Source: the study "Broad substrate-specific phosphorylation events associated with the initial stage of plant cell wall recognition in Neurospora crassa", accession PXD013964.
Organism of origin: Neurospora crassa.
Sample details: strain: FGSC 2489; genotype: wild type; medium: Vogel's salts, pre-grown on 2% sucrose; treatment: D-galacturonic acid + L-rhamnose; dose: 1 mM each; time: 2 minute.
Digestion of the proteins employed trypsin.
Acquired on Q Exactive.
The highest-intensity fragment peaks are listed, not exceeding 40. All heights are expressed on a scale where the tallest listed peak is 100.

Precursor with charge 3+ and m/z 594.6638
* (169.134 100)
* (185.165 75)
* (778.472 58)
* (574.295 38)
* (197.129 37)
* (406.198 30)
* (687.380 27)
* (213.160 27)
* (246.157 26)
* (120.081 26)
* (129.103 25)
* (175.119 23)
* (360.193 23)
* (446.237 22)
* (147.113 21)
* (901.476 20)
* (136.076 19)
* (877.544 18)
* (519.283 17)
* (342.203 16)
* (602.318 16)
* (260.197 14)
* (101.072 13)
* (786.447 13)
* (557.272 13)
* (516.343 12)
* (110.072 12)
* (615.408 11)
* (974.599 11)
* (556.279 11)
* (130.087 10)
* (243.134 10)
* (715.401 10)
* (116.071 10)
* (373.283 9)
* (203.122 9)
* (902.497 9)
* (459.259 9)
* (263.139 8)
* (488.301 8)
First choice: VLEVQQALDVIQAEAR
Estimated confidence: confident, 99%
Modifications: none
Share of listed intensity explained: 37%
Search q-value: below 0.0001
Protein match: MICOS complex subunit mic60 (mic60, Q7SFD8)
Protein's organism: Neurospora crassa
Residues whose order the peaks leave open: V1-L2, V4-L8, A13-E14
Assigned peaks:
* (169.134 100) [?]
* (185.165 75) [a2]
* (778.472 58) [?]
* (574.295 38) [y5]
* (197.129 37) [?]
* (406.198 30) [?]
* (687.380 27) [y6]
* (213.160 27) [b2]
* (246.157 26) [y2]
* (120.081 26) [?]
* (129.103 25) [?]
* (175.119 23) [y1]
* (360.193 23) [?]
* (446.237 22) [y4]
* (147.113 21) [?]
* (901.476 20) [y8]
* (136.076 19) [?]
* (877.544 18) [?]
* (519.283 17) [?]
* (342.203 16) [b3]
* (602.318 16) [?]
* (260.197 14) [?]
* (101.072 13) [imm(Q)]
* (786.447 13) [y7]
* (557.272 13) [y5-NH3]
* (516.343 12) [?]
* (110.072 12) [?]
* (615.408 11) [?]
* (974.599 11) [?]
* (556.279 11) [y5-H2O]
* (130.087 10) [?]
* (243.134 10) [?]
* (715.401 10) [?]
* (116.071 10) [?]
* (373.283 9) [?]
* (203.122 9) [?]
* (902.497 9) [?]
* (459.259 9) [?]
* (263.139 8) [?]
* (488.301 8) [?]